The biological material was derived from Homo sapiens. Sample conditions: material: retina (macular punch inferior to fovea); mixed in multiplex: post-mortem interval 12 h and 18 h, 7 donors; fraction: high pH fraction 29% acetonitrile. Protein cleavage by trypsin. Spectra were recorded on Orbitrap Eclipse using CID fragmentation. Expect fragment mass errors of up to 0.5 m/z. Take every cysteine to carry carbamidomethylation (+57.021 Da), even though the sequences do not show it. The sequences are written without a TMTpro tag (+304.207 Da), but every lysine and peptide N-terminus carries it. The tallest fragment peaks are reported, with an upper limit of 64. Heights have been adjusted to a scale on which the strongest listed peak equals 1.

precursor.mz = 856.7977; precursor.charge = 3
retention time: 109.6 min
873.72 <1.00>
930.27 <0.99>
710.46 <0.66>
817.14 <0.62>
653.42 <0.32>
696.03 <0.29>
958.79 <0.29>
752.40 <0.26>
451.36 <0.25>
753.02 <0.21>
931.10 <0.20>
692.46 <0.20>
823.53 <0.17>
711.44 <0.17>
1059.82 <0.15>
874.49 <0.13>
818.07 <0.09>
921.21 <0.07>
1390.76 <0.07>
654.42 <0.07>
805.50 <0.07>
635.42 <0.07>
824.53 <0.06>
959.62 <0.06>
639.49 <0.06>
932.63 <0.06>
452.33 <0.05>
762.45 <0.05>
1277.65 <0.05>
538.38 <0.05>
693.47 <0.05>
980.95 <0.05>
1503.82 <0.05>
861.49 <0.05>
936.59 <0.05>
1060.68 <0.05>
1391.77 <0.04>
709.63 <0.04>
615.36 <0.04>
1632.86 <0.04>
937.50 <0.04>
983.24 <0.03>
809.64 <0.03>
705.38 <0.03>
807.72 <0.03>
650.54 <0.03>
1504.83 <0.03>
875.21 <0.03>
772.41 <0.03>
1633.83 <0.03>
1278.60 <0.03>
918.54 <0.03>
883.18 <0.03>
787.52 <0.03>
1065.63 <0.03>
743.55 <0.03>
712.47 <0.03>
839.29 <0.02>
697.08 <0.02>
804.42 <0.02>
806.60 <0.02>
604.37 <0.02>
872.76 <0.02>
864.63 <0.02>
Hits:
- FYFVGDEDLLEIIGN[+0.9840]SK, confident, 98%
Formula: C107[13C]14H184N20[15N]4O36
Calculated mass: 2567.3656 Da
Protein match: Cytoplasmic dynein 1 heavy chain 1 (DYNC1H1, Q14204)
Protein positions: 1629-1645
Order not fixed by the main ion series: F1-Y2, D6-D8
Annotation:
| m/z | ion |
|---|---|
| 873.72 | b12²⁺ |
| 930.27 | b13²⁺ |
| 710.46 | y4 |
| 817.14 | b11²⁺ |
| 653.42 | y3 |
| 696.03 | b9²⁺ |
| 958.79 | b14²⁺ |
| 752.40 | b10²⁺ |
| 451.36 | y1 |
| 692.46 | y4-H2O |
| 823.53 | y5 |
| 711.44 | y4+i |
| 1059.82 | b16²⁺ |
| 1390.76 | b9 |
| 654.42 | y3+i |
| 805.50 | y5-H2O |
| 635.42 | y3-H2O |
| 824.53 | y5+i |
| 639.49 | b8²⁺ |
| 762.45 | b3 |
| 1277.65 | b8 |
| 538.38 | y2 |
| 1503.82 | b10 |
| 861.49 | b4 |
| 936.59 | y6 |
| 1391.77 | b9+i |
| 615.36 | b2 |
| 1632.86 | b11 |
| 937.50 | y6+i |
| 1504.83 | b10+i |
| 1633.83 | b11+i |
| 1278.60 | b8+i |
| 918.54 | b5 |
| 1065.63 | y7 |
| 743.55 | b10-H2O²⁺ |
| 806.60 | y5-H2O+i |
| 864.63 | b12-H2O²⁺ |